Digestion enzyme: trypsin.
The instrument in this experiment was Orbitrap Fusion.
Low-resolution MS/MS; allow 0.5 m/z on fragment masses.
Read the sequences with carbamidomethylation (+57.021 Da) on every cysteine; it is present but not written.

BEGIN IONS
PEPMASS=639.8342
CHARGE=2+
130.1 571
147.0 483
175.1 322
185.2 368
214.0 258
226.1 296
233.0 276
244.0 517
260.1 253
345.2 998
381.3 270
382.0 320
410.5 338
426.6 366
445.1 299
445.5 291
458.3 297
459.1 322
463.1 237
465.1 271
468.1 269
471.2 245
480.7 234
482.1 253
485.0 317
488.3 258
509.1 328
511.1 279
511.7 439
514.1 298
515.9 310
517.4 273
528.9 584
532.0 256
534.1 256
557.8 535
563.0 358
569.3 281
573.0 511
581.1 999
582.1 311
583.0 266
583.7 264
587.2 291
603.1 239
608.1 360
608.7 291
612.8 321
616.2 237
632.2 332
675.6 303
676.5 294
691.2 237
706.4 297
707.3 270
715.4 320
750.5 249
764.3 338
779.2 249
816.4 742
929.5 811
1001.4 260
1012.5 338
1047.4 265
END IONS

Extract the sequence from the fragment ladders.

The precursor is at m/z 639.8342, its charge is 2+, and its neutral mass is 1277.654 Da.

Starting from water plus a proton (19.018), the y series reads from the C-terminus:
y1 147.0: +128.0 = K/Q
y2 244.0: +97.0 = P
y3 345.2: +101.2 = T
y4 458.3: +113.1 = L/I
y5 587.2: +128.9 = E
y6 715.4: +128.2 = K/Q
y7 816.4: +101.0 = T
y8 929.5: +113.1 = L/I
From the last y ion to the intact peptide (MH+): 349.2 = tentatively W + Y, order unknown

Result: [349.2]LT(K/Q)ELTP(K/Q), incomplete where a mass is shown. L = Leu or Ile.

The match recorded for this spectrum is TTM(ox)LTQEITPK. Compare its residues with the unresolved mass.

The gap of 349.2 is TTM(ox), calculated 349.131.
Its calculated mass is 1277.654 Da, and the precursor gives 1277.654.

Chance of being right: 0.99
Annotated peaks: 147.0 is y1 | 175.1 is a2 | 226.1 is y2-H2O | 244.0 is y2 | 345.2 is y3 | 445.1 is b4-H2O | 458.3 is y4 | 463.1 is b4 | 465.1 is y8++ | 569.3 is y5-H2O | 587.2 is y5 | 715.4 is y6 | 816.4 is y7 | 929.5 is y8